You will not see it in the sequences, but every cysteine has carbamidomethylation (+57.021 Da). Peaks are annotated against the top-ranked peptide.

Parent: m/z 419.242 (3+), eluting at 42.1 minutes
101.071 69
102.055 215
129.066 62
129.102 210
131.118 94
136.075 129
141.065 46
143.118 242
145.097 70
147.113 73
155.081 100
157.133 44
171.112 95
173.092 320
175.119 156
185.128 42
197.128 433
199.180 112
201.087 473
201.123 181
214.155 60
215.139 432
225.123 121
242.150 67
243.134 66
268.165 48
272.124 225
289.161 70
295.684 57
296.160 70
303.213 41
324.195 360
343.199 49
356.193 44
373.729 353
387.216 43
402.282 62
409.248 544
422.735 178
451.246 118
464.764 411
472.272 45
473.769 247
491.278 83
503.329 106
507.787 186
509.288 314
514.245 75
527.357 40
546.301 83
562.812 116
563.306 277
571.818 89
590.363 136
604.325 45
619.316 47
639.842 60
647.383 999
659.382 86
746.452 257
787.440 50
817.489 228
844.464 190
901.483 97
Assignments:
m/z 101.07: immonium Q
m/z 102.06: immonium E
m/z 175.12: y1
m/z 214.16: a2
m/z 225.12: b2-NH3
m/z 242.15: b2
m/z 289.16: y2
m/z 451.25: y7++
m/z 507.79: y8++
m/z 546.30: y4
m/z 562.81: y9-H2O++
m/z 563.31: y9-NH3++
m/z 571.82: y9++
m/z 659.38: y5
m/z 787.44: y6
m/z 901.48: y7
Assignment: IQINQLKENR
Probability correct: 0.99
Molecular formula: C53H94N18O17 | Theoretical neutral mass: 1254.7044 Da | Backbone bonds with an ion: 8 of 9

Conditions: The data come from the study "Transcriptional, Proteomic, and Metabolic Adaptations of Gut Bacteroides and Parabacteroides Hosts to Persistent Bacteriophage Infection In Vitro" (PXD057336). Protease used: trypsin. Measured on Orbitrap Exploris 480 (HCD).